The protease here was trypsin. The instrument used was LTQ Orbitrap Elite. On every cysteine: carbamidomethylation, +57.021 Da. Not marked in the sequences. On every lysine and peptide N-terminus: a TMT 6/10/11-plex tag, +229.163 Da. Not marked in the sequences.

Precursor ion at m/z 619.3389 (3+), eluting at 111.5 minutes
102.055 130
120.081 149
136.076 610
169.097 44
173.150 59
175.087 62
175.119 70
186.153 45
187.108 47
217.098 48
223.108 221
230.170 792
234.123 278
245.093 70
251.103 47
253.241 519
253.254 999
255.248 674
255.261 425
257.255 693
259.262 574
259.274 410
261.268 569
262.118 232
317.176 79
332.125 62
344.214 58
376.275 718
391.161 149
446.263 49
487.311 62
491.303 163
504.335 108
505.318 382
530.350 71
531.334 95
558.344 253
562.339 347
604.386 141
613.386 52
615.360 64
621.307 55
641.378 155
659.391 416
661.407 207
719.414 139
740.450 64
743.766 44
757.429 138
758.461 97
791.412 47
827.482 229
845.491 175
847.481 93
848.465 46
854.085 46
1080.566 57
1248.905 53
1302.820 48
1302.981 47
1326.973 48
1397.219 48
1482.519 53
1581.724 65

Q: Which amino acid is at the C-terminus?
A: Lysine [K].

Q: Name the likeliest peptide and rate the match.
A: NTLTVSYEDVEK
Match probability: 0.99

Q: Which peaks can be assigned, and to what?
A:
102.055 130 Imm-E
120.081 149 unassigned
136.076 610 Imm-Y
169.097 44 unassigned
173.150 59 unassigned
175.087 62 unassigned
175.119 70 unassigned
186.153 45 unassigned
187.108 47 unassigned
217.098 48 unassigned
223.108 221 unassigned
230.170 792 cleaved tag
234.123 278 unassigned
245.093 70 unassigned
251.103 47 unassigned
253.241 519 unassigned
253.254 999 unassigned
255.248 674 unassigned
255.261 425 unassigned
257.255 693 unassigned
259.262 574 unassigned
259.274 410 unassigned
261.268 569 unassigned
262.118 232 unassigned
317.176 79 unassigned
332.125 62 unassigned
344.214 58 b1
376.275 718 y1
391.161 149 unassigned
446.263 49 unassigned
487.311 62 y2-H2O
491.303 163 unassigned
504.335 108 unassigned
505.318 382 y2
530.350 71 a3
531.334 95 unassigned
558.344 253 b3
562.339 347 unassigned
604.386 141 y3
613.386 52 unassigned
615.360 64 unassigned
621.307 55 unassigned
641.378 155 b4-H2O
659.391 416 b4
661.407 207 unassigned
719.414 139 y4
740.450 64 b5-H2O
743.766 44 unassigned
757.429 138 unassigned
758.461 97 b5
791.412 47 unassigned
827.482 229 b6-H2O
845.491 175 b6
847.481 93 unassigned
848.465 46 unassigned
854.085 46 unassigned
1080.566 57 unassigned
1248.905 53 unassigned
1302.820 48 unassigned
1302.981 47 unassigned
1326.973 48 unassigned
1397.219 48 unassigned
1482.519 53 unassigned
1581.724 65 unassigned